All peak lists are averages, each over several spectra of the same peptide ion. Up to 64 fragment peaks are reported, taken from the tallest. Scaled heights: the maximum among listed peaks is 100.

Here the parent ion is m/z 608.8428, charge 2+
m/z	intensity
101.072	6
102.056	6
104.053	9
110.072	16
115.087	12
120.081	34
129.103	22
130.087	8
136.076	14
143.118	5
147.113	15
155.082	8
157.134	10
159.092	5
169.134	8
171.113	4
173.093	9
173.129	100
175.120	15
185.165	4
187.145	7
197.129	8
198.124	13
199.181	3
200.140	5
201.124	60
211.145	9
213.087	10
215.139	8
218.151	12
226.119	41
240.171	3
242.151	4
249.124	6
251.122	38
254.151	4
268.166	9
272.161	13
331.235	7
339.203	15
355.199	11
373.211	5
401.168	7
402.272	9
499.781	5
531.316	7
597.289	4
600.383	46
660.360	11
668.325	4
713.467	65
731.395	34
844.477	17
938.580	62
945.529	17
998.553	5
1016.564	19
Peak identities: imm. E at 102.056; y1-H2O at 129.103; y1-NH3 at 130.087; y1 at 147.113; a2 at 173.129; y2-H2O at 200.140; b2 at 201.124; y2 at 218.151; b3-H2O at 254.151; b3 at 272.161; y3 at 331.235; b4-H2O at 355.199; b4 at 373.211; int(AEEA) at 401.168; y4 at 402.272; y10-H2O++ at 499.781; y5 at 531.316; y6 at 660.360; y7 at 731.395; y8 at 844.477; y9 at 945.529; y10-H2O at 998.553; y10 at 1016.564
Likeliest peptide: SLATLAEEALAK
Match probability: 0.99
Modified residues: none; Elemental formula: C53H93N13O19; Theoretical neutral mass: 1215.6711 Da

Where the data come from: Origin (species): Escherichia coli. Acquired with HCD fragmentation.